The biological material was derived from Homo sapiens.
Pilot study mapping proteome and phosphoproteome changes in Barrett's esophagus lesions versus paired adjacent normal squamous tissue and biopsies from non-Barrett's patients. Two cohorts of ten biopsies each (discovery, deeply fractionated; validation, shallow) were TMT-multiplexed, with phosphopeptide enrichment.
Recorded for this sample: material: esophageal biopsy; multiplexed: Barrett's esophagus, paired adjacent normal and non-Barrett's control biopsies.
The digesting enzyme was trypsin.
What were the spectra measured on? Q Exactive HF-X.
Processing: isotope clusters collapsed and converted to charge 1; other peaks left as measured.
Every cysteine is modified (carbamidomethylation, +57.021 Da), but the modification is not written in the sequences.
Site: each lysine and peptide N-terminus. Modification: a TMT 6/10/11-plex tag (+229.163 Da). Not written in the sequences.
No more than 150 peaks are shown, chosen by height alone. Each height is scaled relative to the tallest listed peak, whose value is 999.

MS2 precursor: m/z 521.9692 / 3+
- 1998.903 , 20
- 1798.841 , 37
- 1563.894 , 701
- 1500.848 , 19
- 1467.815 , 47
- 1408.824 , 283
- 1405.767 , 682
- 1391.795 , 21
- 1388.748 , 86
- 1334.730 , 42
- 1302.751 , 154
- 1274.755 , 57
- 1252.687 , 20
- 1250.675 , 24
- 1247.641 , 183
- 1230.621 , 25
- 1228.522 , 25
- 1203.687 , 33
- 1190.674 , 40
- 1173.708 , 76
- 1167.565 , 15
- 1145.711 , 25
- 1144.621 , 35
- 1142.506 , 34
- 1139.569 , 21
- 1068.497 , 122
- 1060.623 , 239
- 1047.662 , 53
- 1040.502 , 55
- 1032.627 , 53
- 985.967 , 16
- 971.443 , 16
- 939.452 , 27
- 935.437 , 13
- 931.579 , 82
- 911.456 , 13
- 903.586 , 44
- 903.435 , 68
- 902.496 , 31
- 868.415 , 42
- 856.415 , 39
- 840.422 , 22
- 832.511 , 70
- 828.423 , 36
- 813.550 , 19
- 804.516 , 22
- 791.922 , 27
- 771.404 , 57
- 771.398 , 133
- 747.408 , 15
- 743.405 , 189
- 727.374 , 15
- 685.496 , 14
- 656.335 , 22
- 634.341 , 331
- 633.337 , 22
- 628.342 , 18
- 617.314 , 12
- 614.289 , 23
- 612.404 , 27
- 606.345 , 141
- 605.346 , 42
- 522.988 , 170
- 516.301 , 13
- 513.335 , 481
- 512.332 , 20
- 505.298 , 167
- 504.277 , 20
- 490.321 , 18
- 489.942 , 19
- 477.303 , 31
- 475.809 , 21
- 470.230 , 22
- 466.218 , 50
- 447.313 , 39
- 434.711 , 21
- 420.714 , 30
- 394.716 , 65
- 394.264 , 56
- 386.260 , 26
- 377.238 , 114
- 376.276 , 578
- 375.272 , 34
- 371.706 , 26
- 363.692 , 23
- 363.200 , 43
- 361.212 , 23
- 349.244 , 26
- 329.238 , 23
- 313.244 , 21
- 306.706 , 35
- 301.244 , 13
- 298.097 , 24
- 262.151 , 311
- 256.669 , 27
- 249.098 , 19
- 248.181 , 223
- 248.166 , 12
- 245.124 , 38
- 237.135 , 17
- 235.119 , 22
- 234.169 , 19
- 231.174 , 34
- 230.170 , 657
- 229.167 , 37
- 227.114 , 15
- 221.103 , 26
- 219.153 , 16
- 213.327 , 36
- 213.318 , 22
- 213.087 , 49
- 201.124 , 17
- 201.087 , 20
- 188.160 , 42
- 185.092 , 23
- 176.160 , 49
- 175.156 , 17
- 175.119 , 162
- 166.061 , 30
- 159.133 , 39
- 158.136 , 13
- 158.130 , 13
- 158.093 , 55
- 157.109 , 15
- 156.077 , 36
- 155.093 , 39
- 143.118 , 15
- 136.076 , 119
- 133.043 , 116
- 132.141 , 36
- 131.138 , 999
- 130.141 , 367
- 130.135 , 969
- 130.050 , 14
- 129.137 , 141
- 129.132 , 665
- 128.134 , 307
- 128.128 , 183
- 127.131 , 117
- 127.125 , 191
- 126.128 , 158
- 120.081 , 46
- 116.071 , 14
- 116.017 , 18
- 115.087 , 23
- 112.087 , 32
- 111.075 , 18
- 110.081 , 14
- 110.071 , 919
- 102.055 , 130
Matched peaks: 102.055 (imm(E)), 112.087 (imm(R-NH3)), 126.128 (reporter), 127.125 (reporter), 127.131 (reporter), 128.128 (reporter), 128.134 (reporter), 129.132 (reporter), 129.137 (reporter), 130.135 (reporter), 130.141 (reporter), 131.138 (reporter), 132.141 (reporter isotope), 157.109 (y1-H2O+), 158.093 (y1-NH3+), 175.119 (y1+), 230.170 (cleaved tag), 231.174 (cleaved tag isotope), 245.124 (y2-NH3+), 262.151 (y2+), 361.212 (b1+), 504.277 (y4+), 804.516 (a3+), 832.511 (b3+), 903.586 (a4+), 931.579 (b4+), 1032.627 (a5+), 1060.623 (b5+), 1145.711 (a6+), 1173.708 (b6+), 1203.687 (y8+), 1274.755 (a7+), 1302.751 (b7+), 1563.894 (parent+)
Suggested sequence: MNKVELESR
Assignment confidence: 0.85
Modifications: only the fixed ones | Chemical formula: C61[13C]8H120N16[15N]2O20S | Cleavages seen: 7 of 8